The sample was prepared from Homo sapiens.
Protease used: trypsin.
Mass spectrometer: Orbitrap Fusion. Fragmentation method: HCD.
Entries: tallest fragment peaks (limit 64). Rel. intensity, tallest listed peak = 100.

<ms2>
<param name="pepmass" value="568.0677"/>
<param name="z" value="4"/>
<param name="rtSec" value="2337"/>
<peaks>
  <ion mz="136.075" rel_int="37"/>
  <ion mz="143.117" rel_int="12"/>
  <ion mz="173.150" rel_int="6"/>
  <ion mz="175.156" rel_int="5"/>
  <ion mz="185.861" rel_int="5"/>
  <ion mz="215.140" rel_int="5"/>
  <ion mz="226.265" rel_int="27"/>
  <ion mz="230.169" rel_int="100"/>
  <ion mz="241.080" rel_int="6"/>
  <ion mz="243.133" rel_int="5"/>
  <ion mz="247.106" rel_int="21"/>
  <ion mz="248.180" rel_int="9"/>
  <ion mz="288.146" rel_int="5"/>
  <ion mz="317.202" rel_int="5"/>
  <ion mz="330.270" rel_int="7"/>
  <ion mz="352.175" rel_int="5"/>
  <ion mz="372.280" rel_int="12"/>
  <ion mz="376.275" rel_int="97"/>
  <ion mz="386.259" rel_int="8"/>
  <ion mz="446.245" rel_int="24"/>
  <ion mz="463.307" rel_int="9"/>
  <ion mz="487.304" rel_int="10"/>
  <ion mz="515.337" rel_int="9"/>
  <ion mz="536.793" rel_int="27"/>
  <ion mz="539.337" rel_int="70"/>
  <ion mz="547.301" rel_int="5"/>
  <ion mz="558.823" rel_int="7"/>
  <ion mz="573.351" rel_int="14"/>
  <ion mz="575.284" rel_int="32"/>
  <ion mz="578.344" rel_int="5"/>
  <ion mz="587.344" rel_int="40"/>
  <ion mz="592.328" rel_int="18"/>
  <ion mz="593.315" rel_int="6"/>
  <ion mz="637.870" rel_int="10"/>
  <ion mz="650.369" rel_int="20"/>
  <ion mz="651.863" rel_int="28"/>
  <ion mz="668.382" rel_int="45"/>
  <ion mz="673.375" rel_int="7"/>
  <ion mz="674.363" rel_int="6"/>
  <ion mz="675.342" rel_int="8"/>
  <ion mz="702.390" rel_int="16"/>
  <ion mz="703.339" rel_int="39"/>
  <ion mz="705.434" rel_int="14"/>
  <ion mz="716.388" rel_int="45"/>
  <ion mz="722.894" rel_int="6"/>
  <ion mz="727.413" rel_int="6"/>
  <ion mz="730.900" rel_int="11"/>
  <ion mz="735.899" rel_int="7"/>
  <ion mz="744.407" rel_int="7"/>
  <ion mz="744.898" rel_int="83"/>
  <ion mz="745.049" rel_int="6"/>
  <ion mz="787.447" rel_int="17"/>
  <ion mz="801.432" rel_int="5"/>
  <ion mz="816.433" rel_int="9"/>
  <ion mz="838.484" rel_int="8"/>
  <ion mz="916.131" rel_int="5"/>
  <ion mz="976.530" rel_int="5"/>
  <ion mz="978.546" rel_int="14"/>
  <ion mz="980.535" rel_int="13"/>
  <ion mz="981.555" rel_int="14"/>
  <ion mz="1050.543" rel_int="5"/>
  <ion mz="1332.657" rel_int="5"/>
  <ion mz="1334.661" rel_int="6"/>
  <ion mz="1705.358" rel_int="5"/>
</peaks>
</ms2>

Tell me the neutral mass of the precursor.
Evaluating 4 × (m/z − 1.00728) gives 2268.242 Da.

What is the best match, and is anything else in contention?
[+229.1629]-SEEQLK[+229.1629]EEGIEYK[+229.1629] 0.99

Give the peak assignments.
mz,ion
136.075,Imm-Y
215.140,int. IE-CO
230.169,whole tag
243.133,int. IE
317.202,b1
376.275,y1
446.245,b2
487.304,int. K[+229.1629]E
539.337,y2
547.301,a3
575.284,b3
578.344,b6-H2O 2+
587.344,b6 2+
650.369,y3-H2O
651.863,b7 2+
668.382,y3
703.339,b4
716.388,b8 2+
727.413,y8 2+
735.899,b9-H2O 2+
744.898,b9 2+
801.432,b10 2+
816.433,b5
838.484,y5

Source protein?
Dihydrolipoyl dehydrogenase, mitochondrial (DLD, P09622), residues 405 to 417.

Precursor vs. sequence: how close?
A theoretical m/z of 568.0687 puts the error at -1.8 ppm.

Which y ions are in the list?
y1, y2, y3, y5 and y8.